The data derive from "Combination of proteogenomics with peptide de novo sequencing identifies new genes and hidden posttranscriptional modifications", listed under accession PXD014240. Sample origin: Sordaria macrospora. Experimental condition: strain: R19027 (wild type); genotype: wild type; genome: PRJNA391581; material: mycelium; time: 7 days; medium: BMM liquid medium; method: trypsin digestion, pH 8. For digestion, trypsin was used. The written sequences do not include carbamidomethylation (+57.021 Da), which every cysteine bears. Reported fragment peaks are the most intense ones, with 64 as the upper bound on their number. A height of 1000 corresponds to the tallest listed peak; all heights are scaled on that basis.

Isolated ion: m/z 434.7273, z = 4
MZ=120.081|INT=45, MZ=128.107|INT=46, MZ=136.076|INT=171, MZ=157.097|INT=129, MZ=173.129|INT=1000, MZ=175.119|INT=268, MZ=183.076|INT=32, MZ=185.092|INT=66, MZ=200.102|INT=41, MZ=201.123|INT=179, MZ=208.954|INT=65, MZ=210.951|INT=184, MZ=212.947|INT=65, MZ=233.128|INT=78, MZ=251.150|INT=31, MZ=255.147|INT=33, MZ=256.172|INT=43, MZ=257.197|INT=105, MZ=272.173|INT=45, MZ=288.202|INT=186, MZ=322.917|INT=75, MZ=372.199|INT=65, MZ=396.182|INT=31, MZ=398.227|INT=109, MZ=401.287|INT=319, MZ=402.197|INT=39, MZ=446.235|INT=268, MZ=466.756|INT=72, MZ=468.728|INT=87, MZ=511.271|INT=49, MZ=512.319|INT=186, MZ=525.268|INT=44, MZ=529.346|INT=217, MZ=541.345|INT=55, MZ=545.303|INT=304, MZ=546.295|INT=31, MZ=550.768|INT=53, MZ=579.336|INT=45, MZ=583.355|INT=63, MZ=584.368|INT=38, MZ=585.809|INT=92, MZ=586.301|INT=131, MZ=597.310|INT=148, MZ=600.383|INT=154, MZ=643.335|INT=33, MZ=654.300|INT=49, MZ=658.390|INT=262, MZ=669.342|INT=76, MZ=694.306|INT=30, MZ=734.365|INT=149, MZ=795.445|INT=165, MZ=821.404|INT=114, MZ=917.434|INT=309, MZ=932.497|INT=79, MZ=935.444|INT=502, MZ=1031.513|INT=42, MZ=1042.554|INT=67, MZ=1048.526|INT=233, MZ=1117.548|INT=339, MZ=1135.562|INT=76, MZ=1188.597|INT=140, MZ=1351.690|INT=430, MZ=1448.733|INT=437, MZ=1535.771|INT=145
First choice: SLSPYQQHHLVSSPR
Chance of being right: 99%
PTMs: none
Calculated mass: 1734.8802 Da
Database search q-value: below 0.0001
Protein's organism: Sordaria macrospora
Observed mass: 1734.880 Da
Order taken from the database: S1-L2, Y5-Q7
Labelled peaks: a2 = 173.13, y12 = 1448.73, y11 = 1351.69, y5 = 545.30, y1 = 175.12, y4 = 446.24, y6 = 658.39, b2 = 201.12, imm(Y) = 136.08, y7 = 795.45, y13 = 1535.77, y10-NH3²⁺ = 586.30, internal SP-CO = 157.10, y7²⁺ = 398.23, y10-H2O²⁺ = 585.81, y8 = 932.50, y8²⁺ = 466.76, y9-H2O = 1042.55, internal SP = 185.09, internal PYQQH = 654.30, y2 = 272.17, y2-NH3 = 255.15, internal HL = 251.15
Looks chimeric with: TRNPQHSNLSAQILR/4 at m/z 434.49, with y2 = 288.20, b3 = 372.20, y3 = 401.29, y4 = 529.35, b5 = 597.31, y5 = 600.38, b6 = 734.37, b7 = 821.40, b8 = 935.44, b9 = 1048.53, b10 = 1135.56